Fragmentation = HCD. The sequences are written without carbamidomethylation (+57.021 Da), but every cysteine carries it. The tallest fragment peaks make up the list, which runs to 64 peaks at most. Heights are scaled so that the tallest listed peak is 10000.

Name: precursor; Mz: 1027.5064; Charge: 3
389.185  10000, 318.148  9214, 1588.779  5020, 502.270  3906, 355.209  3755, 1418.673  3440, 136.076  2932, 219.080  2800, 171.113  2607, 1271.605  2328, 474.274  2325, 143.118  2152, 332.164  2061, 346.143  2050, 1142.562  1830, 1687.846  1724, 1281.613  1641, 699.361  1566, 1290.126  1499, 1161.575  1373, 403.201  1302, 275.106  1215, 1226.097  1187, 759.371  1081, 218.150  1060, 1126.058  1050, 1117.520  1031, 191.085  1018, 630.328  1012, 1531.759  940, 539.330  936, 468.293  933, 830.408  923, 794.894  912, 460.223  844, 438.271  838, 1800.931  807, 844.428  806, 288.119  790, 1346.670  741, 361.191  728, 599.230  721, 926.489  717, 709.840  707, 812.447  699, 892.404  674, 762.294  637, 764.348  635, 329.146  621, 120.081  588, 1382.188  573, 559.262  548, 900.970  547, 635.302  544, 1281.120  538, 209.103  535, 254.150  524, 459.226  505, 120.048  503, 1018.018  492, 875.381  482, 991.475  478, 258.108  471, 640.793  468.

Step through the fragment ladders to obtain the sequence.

A precursor at m/z 1027.5064 with charge 3+ means a neutral mass of 3079.497 Da.

y ladder, read from the C-terminal end, beginning with water plus a proton (19.018):
y2 218.150: +199.132 = a gap that fits A + K (order open)
y3 355.209: +137.059 = H
y4 468.293: +113.084 = L/I
y5 539.330: +71.037 = A
y6 699.361: +160.031 = C(+57.02)
y7 812.447: +113.086 = L/I
y8 926.489: +114.042 = N
y10 1142.562: +216.073 = a gap that fits D + T, or E + S (order open)
y11 1271.605: +129.043 = E
y12 1418.673: +147.068 = F
y13 1531.759: +113.086 = L/I
y14 1588.779: +57.020 = G
y15 1687.846: +99.067 = V
y16 1800.931: +113.085 = L/I
End of the y ladder to MH+: 1279.57 = an unassigned stretch

Here is the b series, read from the N-terminus and starting from a proton (1.007):
b2 171.113: +170.106 = a gap that fits A + V, or G + L/I (order open)
b3 318.148: +147.035 = M(+15.99)
b4 389.185: +71.037 = A
b5 502.270: +113.085 = L/I
b6 630.328: +128.058 = Q
b7 759.371: +129.043 = E
b8 830.408: +71.037 = A
b? 1117.520: +287.112 = a gap that fits T + W (order open)

Between the cleavages of b 1117.520 and y 1800.931, by the precursor mass: 163.06 = Y

The steps fix <gap 170.106>M(ox)ALQEA<gap 287.112>YLVGLFE<gap 216.073>NLCALH<gap 199.132>, where a mass stands for residues that they leave open. Leu and Ile weigh the same, so both are written L.

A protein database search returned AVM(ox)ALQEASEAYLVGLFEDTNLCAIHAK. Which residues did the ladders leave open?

170.106: AV, 170.106 by calculation
287.112: SEA, 287.112 by calculation
216.073: DT, 216.075 by calculation
199.132: AK, 199.132 by calculation
Peptide mass: 3079.499 Da (calculated).

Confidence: confident, 99%
Peaks accounted for:
m/z 120.081: immonium F
m/z 136.076: immonium Y
m/z 143.118: a2
m/z 171.113: b2
m/z 191.085: int(M(ox)A-CO)
m/z 209.103: int(HA)
m/z 218.150: y2
m/z 219.080: int(M(ox)A)
m/z 254.150: b3-CH4SO
m/z 258.108: int(QE)
m/z 288.119: int(EAS)
m/z 318.148: b3
m/z 329.146: int(QEA)
m/z 332.164: int(M(ox)AL)
m/z 355.209: y3
m/z 361.191: a4
m/z 389.185: b4
m/z 438.271: b5-CH4SO
m/z 460.223: int(M(ox)ALQ)
m/z 468.293: y4
m/z 474.274: a5
m/z 502.270: b5
m/z 539.330: y5
m/z 630.328: b6
m/z 699.361: y6
m/z 709.840: y12++
m/z 759.371: b7
m/z 794.894: y14++
m/z 812.447: y7
m/z 830.408: b8
m/z 844.428: y15++
m/z 900.970: y16++
m/z 926.489: y8
m/z 1018.018: y18++
m/z 1117.520: b11
m/z 1126.058: y20++
m/z 1142.562: y10
m/z 1161.575: y21++
m/z 1226.097: y22++
m/z 1271.605: y11
m/z 1281.120: y23-H2O++
m/z 1281.613: y23-NH3++
m/z 1290.126: y23++
m/z 1346.670: y24++
m/z 1382.188: y25++
m/z 1418.673: y12
m/z 1531.759: y13
m/z 1588.779: y14
m/z 1687.846: y15
m/z 1800.931: y16